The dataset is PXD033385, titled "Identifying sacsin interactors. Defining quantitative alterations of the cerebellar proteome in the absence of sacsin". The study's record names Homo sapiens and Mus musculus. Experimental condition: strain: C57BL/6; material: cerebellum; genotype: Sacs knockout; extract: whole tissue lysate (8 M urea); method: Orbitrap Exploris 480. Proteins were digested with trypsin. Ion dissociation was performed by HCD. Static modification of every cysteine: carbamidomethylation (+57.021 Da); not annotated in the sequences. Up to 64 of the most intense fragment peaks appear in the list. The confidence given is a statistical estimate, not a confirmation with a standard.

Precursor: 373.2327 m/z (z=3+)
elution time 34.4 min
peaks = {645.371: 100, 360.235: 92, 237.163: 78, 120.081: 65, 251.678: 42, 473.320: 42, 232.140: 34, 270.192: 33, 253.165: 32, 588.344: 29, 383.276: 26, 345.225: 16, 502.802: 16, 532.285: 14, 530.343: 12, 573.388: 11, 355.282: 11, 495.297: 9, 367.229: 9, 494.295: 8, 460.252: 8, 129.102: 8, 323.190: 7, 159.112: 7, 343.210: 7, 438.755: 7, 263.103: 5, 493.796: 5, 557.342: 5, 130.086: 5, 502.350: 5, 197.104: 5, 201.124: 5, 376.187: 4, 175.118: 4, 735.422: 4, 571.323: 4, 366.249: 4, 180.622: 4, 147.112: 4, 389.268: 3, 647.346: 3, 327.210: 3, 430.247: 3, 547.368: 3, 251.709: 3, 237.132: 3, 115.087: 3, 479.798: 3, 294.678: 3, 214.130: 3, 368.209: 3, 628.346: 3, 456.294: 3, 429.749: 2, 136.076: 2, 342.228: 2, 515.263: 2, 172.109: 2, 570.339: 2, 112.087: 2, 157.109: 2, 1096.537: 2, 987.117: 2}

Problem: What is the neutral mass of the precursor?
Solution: Take the m/z, subtract 1.00728, multiply what remains by 3, and you get 1116.676 Da.

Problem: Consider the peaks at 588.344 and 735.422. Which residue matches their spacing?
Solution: With a residue mass of 147.068, phenylalanine (F) matches the gap of 147.078.

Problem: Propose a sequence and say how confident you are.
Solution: IRIFDLGRK [secure, 99%]

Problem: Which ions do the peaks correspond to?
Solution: [(112.087, "immonium R-NH3"), (120.081, "immonium F"), (129.102, "y1-H2O"), (130.086, "y1-NH3"), (147.112, "y1"), (172.109, "y3-NH3++"), (180.622, "y3++"), (214.130, "GR internal"), (237.163, "y4++"), (253.165, "b2-NH3"), (263.103, "FD internal"), (270.192, "b2"), (294.678, "y5++"), (323.190, "b5++"), (343.210, "y3-NH3"), (355.282, "a3"), (360.235, "y3"), (366.249, "b3-NH3"), (367.229, "precursor-H2O+++"), (368.209, "y6++"), (376.187, "IFD internal"), (383.276, "b3"), (456.294, "y4-NH3"), (473.320, "y4"), (493.796, "y8-H2O++"), (494.295, "y8-NH3++"), (502.350, "a4"), (502.802, "y8++"), (530.343, "b4"), (532.285, "RIFD internal"), (570.339, "y5-H2O"), (571.323, "y5-NH3"), (588.344, "y5"), (628.346, "b5-NH3"), (645.371, "b5"), (735.422, "y6")]

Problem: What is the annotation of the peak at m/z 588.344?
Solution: m/z 588.344 is identified as y5, representing the last 5 residues (DLGRK), charge 1+.